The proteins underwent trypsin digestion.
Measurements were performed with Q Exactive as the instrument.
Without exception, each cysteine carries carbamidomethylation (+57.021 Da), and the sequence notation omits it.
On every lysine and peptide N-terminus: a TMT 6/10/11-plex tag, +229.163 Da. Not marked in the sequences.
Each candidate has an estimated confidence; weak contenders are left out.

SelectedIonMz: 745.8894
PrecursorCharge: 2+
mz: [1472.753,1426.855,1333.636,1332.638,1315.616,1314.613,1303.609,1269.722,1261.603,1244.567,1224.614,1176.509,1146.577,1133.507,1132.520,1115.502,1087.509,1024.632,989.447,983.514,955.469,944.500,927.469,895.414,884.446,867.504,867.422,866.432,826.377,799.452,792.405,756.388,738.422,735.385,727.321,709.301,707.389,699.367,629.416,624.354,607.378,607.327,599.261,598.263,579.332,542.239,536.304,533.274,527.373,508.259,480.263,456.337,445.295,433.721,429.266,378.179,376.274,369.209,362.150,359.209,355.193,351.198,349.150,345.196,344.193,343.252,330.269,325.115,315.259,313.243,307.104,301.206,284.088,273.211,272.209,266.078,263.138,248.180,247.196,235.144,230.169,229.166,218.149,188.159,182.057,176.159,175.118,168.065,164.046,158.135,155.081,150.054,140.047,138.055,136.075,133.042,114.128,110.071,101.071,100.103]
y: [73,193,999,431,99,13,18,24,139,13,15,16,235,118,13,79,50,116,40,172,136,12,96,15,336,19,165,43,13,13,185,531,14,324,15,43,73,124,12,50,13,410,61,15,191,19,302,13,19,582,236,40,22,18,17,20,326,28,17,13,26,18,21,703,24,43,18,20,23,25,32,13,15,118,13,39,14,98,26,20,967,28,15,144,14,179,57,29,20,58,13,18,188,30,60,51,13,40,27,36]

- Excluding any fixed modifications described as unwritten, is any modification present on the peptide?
  No, none.

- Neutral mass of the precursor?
  M = (m/z − 1.00728) × 2 = 1489.764 Da.

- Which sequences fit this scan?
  {"DYVQGYCK": "99%"}

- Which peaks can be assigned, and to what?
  {"imm Q": 101.071, "imm C(cam)": 133.042, "imm Y": 136.075, "tag ion": 230.169, "YV-CO internal": 235.144, "YV internal": 263.138, "b1": 345.196, "QGY internal": 349.150, "y1": 376.274, "a2": 480.263, "b2": 508.259, "y2": 536.304, "a3": 579.332, "b3": 607.327, "y3": 699.367, "a4": 707.389, "b4": 735.385, "y4": 756.388, "b5": 792.405, "y5-NH3": 867.422, "y5": 884.446, "a6": 927.469, "b6": 955.469, "y6": 983.514, "a7": 1087.509, "b7": 1115.502, "y7": 1146.577}